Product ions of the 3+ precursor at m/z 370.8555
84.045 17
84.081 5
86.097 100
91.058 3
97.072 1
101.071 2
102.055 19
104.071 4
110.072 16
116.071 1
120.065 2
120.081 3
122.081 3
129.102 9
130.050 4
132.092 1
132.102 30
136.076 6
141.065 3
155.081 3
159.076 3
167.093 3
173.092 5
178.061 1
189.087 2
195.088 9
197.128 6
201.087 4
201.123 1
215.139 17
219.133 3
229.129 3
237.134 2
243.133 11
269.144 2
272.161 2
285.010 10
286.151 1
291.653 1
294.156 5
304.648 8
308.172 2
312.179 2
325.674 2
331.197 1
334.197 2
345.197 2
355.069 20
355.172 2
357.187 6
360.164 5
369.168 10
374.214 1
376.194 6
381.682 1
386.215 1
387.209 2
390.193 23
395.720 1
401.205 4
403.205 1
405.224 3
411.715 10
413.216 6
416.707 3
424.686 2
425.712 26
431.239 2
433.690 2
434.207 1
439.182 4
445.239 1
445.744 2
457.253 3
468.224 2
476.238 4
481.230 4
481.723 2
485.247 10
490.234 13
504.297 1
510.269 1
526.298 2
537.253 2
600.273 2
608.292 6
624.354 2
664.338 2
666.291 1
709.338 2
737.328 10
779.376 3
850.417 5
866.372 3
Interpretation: IEHRNEAEL
Assignment confidence: 0.98
Precursor error: -1.7 ppm | Share of listed intensity explained: 54% | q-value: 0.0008 | Protein: Vacuolar protein sorting-associated protein 16 homolog (VPS16, Q9H269) | Organism: Homo sapiens | Precursor neutral mass: 1109.545 Da | Order not shown by the fragments: I1-E2, H3-N5
Peak labels: y1+ (132.102); b2+ (243.133); b5++ (325.674); b6+ (779.376); b6++ (390.193); b7+ (850.417); b7++ (425.712); b8++ (490.234); y6-H2O++ (357.187); b6-NH3++ (381.682); b7-H2O++ (416.707); b8-H2O++ (481.230); b8-NH3++ (481.723); a2+ (215.139); internal-EA-CO (173.092); internal-EA (201.087); internal-EHRN (537.253); imm. E-H2O (84.045); imm. L/I (86.097); imm. E (102.055); imm. H (110.072)

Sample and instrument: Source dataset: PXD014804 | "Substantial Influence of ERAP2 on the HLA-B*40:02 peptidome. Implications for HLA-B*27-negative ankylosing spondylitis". Source species: Homo sapiens. Sample conditions: strain: HMy2.C1R transfected with HLA-B*40:02; material: B lymphoblastoid cells; extract: HLA class I-bound peptides (W6/32 immunoaffinity, acid elution). The workflow contained no protease digestion step. MS2 spectra: HCD, acquired on Q Exactive.